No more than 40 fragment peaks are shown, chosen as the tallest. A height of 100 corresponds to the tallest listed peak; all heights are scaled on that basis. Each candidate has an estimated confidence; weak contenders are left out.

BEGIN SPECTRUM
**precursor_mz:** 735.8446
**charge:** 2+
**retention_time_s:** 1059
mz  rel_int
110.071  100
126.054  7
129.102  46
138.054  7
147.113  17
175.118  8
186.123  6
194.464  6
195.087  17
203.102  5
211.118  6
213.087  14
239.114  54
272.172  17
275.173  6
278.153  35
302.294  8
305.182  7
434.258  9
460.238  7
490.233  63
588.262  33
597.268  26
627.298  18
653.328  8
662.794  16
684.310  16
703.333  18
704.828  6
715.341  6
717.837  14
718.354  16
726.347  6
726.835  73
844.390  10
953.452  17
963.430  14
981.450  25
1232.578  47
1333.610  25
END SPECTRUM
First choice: HTGSYLQGHPDMK 0.99
Elemental formula: C63H95N19O20S
Interpreted peaks: 110.071 [imm(H)], 726.835 [precursor-H2O^2], 490.233 [y4], 239.114 [b2], 1232.578 [y11], 129.102 [y1-H2O], 278.153 [y2], 588.262 [b11-H2O^2], 597.268 [b11^2], 981.450 [b9], 1333.610 [y12], 627.298 [y5], 147.113 [y1], 195.087 [int(GH)], 953.452 [a9], 684.310 [y6], 662.794 [b12^2], 213.087 [int(PD)], 963.430 [b9-H2O], 844.390 [b8], 211.118 [a2]

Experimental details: Proteins were digested with trypsin.